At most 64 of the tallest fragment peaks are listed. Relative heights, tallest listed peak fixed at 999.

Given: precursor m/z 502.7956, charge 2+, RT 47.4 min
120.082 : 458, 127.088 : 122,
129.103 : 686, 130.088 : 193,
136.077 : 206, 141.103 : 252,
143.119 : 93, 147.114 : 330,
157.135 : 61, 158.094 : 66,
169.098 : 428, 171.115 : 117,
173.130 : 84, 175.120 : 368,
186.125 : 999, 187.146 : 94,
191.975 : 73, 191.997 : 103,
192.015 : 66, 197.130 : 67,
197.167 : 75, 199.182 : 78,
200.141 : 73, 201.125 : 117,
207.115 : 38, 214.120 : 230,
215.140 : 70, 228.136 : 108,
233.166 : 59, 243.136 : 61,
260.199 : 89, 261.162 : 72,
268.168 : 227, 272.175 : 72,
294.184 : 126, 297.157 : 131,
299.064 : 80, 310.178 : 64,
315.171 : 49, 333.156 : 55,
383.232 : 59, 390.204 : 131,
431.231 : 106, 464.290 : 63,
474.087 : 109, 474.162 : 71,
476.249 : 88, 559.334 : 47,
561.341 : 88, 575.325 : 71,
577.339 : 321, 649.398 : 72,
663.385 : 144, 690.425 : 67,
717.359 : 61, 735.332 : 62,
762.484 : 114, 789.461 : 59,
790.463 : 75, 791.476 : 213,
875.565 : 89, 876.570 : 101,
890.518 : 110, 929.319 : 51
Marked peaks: {"147.114": "y1 +K", "294.184": "y2 +F", "464.290": "y4 +AV", "577.339": "y5 +P[+15.9949]", "690.425": "y6 +L", "791.476": "y7 +T", "214.120": "b2 +NV", "315.171": "b3 +T", "129.103": "y1-H2O", "130.088": "y1-NH3", "297.157": "b3-H2O", "186.125": "a2", "431.231": "int. P[+15.9949]AVF", "120.082": "imm(F)"}
Leading candidate: NVTLP[+15.9949]AVFK [0.75]

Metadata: Source organism: Homo sapiens. The proteins were cleaved with trypsin. Note that the data were acquired on Q Exactive with HCD fragmentation.